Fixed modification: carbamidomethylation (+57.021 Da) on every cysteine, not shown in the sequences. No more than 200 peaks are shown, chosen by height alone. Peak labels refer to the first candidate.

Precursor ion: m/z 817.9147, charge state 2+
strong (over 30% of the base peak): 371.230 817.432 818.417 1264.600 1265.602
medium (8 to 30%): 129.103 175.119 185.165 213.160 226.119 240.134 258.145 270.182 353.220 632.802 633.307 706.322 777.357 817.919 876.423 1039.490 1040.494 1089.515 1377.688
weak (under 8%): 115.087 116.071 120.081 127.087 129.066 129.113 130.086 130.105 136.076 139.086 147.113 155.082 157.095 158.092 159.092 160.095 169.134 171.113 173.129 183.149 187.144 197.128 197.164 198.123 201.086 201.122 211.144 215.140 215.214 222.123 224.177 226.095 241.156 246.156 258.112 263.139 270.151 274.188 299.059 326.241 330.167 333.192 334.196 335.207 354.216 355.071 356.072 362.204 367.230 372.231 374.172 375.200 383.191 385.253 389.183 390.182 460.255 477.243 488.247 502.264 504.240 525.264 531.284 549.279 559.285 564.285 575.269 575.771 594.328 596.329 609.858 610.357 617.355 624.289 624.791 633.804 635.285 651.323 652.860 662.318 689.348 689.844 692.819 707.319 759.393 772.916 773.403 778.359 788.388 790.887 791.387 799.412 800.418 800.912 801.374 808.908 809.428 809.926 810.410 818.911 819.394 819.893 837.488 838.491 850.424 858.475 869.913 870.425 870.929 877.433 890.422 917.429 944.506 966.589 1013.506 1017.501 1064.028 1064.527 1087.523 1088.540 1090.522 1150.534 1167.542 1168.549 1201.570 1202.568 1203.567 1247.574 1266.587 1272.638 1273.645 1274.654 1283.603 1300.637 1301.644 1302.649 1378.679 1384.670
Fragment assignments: y1 (175.12), y2 (246.16), y3 (375.20), y4 (504.24), y5 (635.29), y6 (706.32), y7 (777.36), y7^2 (389.18), y8 (876.42), y9 (1039.49), y10 (1167.54), y11 (1264.60), y11^2 (632.80), y12 (1377.69), y12^2 (689.35), b2 (258.15), b3 (371.23), b6 (759.39), b7 (858.48), y1-NH3 (158.09), y10-NH3 (1150.53), y10-H2O^2 (575.27), y11-NH3 (1247.57), y11-NH3^2 (624.29), b2-H2O (240.13), b3-H2O (353.22), p-H2O^2 (808.91), p^2 (817.92), internal VA (171.11), internal LP-CO (183.15), internal PQ-CO (198.12), internal EA (201.09), internal LP (211.14), internal PQ (226.12), internal YV (263.14), internal PQYV (488.25), internal LPQY (502.26), internal PQYVA (559.29), imm(R) (129.11), imm(Y) (136.08), b3 isotope (372.23), y10-H2O^2 isotope (575.77), y11-NH3^2 isotope (624.79), y11^2 isotope (633.31), y11^2 2nd isotope (633.80), y12^2 isotope (689.84), y6 isotope (707.32), y7 isotope (778.36), y8 isotope (877.43), y9 isotope (1040.49), y10 isotope (1168.55), y11 isotope (1265.60)
Call: EKLPQYVAAMEEAR (99%)
Matched intensity: 53%; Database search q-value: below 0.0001; From protein: Dioxygenase hydroxylase component alpha subunit (FRAAL3402, Q0RKB2); Species: Frankia alni; Observed mass: 1633.815 Da; Residues whose order the peaks leave open: E1-K2

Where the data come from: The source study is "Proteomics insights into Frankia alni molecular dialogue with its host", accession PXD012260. Sample origin: Frankia alni ACN14a. Experimental condition: strain: ACN14a. Digestion was done with trypsin. Tandem mass spectra were obtained on Q Exactive.